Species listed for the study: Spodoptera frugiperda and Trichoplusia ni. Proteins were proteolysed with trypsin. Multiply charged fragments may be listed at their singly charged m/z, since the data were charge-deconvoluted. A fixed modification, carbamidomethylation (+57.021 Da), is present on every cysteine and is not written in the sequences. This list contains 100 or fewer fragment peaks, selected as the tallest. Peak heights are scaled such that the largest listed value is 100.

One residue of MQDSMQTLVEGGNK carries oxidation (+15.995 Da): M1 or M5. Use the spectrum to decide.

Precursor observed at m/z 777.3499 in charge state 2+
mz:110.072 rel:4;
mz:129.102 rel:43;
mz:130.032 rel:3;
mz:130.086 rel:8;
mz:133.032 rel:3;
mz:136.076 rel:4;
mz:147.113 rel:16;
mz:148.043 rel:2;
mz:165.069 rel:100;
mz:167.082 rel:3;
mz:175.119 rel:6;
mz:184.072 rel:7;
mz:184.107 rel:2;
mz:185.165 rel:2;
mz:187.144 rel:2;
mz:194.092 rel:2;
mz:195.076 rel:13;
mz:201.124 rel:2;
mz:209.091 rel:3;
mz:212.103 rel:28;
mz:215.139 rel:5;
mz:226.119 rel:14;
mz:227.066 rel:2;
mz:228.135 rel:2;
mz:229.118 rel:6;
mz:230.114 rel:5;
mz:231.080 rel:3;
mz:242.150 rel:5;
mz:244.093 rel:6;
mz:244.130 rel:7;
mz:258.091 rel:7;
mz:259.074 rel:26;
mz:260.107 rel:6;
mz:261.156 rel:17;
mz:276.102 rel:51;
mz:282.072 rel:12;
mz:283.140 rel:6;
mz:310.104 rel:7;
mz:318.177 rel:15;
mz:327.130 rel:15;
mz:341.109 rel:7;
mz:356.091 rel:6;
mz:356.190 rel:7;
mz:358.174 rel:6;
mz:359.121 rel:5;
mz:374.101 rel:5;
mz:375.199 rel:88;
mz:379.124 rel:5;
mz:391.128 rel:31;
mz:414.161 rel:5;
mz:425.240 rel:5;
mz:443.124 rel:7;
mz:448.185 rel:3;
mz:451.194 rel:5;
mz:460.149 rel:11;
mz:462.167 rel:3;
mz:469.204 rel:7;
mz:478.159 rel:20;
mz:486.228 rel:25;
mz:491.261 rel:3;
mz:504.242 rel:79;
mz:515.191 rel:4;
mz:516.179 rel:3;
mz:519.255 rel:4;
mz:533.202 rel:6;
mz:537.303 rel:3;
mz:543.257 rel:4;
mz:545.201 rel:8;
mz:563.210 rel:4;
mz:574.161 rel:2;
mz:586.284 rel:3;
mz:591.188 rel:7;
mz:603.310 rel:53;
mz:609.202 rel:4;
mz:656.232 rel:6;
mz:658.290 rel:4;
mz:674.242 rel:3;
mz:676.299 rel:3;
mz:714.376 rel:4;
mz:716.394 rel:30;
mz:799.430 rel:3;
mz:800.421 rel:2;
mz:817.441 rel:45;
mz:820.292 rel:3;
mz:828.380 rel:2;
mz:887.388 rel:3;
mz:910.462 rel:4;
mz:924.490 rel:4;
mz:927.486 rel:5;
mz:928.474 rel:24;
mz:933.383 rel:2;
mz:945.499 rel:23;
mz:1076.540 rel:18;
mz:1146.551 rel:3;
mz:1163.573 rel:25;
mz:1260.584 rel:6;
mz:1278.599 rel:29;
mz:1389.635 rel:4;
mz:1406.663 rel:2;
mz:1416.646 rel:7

With the modification on M1 there is a fit to b2+ at 276.102, b3+ at 391.128 and y12+ at 1278.599; with it on M5 there is not. Site: M1. Peptide: M(ox)QDSMQTLVEGGNK.

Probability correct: 0.99
Peak identities:
* 129.102 = y1-H2O+
* 130.086 = y1-NH3+
* 147.113 = y1+
* 187.144 = internal TL-CO
* 201.124 = internal VE-CO
* 212.103 = b2-CH4SO+
* 215.139 = internal TL
* 229.118 = internal VE
* 230.114 = internal QT
* 244.093 = internal QD
* 244.130 = y2-NH3+
* 258.091 = b2-H2O+
* 259.074 = b2-NH3+
* 260.107 = internal MQ
* 261.156 = y2+
* 276.102 = b2+
* 318.177 = y3+
* 327.130 = b3-CH4SO+
* 358.174 = y4-NH3+
* 374.101 = b3-NH3+
* 375.199 = y4+
* 391.128 = b3+
* 414.161 = b4-CH4SO+
* 448.185 = internal SMQT
* 460.149 = b4-H2O+
* 462.167 = internal QDSM
* 478.159 = b4+
* 486.228 = y5-H2O+
* 504.242 = y5+
* 545.201 = b5-CH4SO+
* 586.284 = y6-NH3+
* 591.188 = b5-H2O+
* 603.310 = y6+
* 609.202 = b5+
* 716.394 = y7+
* 799.430 = y8-H2O+
* 800.421 = y8-NH3+
* 817.441 = y8+
* 820.292 = b7-H2O+
* 887.388 = b8-CH4SO+
* 927.486 = y9-H2O+
* 928.474 = y9-NH3+
* 933.383 = b8-H2O+
* 945.499 = y9+
* 1076.540 = y10+
* 1146.551 = y11-NH3+
* 1163.573 = y11+
* 1260.584 = y12-H2O+
* 1278.599 = y12+
* 1389.635 = y13-NH3+
* 1406.663 = y13+